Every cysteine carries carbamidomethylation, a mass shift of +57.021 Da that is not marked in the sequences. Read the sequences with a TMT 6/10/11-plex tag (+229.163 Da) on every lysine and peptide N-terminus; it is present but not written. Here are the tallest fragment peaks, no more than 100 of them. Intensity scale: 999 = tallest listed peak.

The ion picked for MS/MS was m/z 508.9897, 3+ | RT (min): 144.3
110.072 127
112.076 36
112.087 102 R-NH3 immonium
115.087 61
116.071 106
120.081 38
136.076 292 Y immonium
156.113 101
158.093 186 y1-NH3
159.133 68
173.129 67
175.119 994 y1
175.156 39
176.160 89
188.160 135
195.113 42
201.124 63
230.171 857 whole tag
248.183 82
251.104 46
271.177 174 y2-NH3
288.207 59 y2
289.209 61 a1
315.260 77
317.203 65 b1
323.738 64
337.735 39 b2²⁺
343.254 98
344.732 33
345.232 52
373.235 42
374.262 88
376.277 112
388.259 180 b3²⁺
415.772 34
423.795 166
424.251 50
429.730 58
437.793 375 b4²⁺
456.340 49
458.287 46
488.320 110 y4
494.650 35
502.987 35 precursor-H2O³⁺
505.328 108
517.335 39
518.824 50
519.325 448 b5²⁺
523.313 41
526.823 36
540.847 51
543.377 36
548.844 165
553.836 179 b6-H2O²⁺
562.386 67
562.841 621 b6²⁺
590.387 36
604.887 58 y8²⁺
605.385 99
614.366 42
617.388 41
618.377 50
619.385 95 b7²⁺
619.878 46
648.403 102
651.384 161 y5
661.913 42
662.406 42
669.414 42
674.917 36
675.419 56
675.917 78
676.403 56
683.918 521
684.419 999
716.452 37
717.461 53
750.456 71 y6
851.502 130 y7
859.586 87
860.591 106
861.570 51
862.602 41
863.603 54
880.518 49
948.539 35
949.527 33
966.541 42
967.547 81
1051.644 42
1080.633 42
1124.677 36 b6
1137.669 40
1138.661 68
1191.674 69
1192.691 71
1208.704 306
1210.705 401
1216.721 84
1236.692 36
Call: SKTVYSILR, 99%
PTMs: only the fixed ones
Molecular formula: C64[13C]8H123N15[15N]2O18
Calculated monoisotopic mass: 1523.9441 Da
Share of listed intensity explained: 44%
Bond coverage: 8 of 8
Taxon: Mus musculus
Observed mass: 1523.947 Da

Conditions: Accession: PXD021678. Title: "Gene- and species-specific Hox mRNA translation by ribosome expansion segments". Species: Mus musculus. 4xS1m aptamer RNA affinity pulldown from cryomilled lysates, RNase A elution, reduction/alkylation, trypsin digestion, C18 desalting, TMT 6plex labelling; nano-UPLC C18 180 min gradient, Orbitrap Elite data-dependent top-15 HCD. Sample details: strain: C3H/10T1/2; material: cell lysate; extract: 4xS1m aptamer RNA pulldown, RNase A eluate. The digestion used trypsin. Mass spectrometer LTQ Orbitrap Elite, fragmentation HCD.